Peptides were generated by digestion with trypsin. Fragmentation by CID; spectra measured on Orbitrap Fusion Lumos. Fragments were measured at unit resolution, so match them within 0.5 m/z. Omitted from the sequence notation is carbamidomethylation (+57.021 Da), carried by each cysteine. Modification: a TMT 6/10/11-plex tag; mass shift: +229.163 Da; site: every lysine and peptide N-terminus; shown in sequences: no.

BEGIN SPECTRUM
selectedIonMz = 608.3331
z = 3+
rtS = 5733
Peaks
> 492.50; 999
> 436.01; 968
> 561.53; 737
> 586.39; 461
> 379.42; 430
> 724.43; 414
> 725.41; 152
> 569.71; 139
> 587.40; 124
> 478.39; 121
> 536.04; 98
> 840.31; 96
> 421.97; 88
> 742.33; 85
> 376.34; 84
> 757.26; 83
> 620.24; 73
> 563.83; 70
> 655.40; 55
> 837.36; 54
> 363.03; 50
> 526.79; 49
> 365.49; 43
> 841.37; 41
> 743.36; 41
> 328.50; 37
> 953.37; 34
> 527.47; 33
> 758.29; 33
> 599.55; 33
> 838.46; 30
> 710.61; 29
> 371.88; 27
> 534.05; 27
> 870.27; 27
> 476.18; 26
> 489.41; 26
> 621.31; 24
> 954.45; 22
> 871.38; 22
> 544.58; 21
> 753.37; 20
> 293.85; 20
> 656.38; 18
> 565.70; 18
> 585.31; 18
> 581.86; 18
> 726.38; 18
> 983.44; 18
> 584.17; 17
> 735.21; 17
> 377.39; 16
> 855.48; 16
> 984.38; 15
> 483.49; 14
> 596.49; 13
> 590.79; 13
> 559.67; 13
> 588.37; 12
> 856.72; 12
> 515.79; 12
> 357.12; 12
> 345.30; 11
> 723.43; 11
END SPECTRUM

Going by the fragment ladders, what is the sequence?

With a charge of 3+, the precursor at m/z 608.3331 amounts to 1821.977 Da as a neutral molecule.

y series from the C-terminal end, starting value H2O + H+ (19.018):
y1 376.34: +357.32 = K(+229.16)
y2 489.41: +113.07 = L/I
y3 586.39: +96.98 = P
y? 753.37: +166.98 = residues not identified by this step
y? 840.31: +86.94 = S
y? 953.37: +113.06 = L/I
The gap from the last y ion to the whole peptide (MH+) is 869.61, which corresponds to residues not identified by this step

b series read N-terminus first; origin at a proton (1.007):
b? 620.24: +619.23 = residues not identified by this step
b? 757.26: +137.02 = H
b? 870.27: +113.01 = L/I

The steps fix [gap 619.23]HLLS[gap 166.98]PLK, where a mass stands for residues that they leave open. Each L may be isoleucine.

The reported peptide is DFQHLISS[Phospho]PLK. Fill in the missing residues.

619.23 = [TMT6plex]-DFQ (calculated 619.317)
166.98 = S[Phospho] (calculated 166.998)
Total: 1821.980 Da calculated, 1821.977 Da from the precursor.

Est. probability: 98%
Assignments: 371.88 (y5-H3PO4++) | 376.34 (y1) | 377.39 (y1 isotope) | 379.42 (b4++) | 436.01 (b5++) | 489.41 (y2) | 492.50 (b6++) | 534.05 (y7++) | 536.04 (b7++) | 586.39 (y3) | 587.40 (y3 isotope) | 620.24 (b3) | 621.31 (b3 isotope) | 655.40 (y4-H3PO4) | 656.38 (y4-H3PO4 isotope) | 724.43 (b10++) | 742.33 (y5-H3PO4) | 743.36 (y5-H3PO4 isotope) | 753.37 (y4) | 757.26 (b4) | 758.29 (b4 isotope) | 840.31 (y5) | 841.37 (y5 isotope) | 870.27 (b5) | 953.37 (y6) | 954.45 (y6 isotope)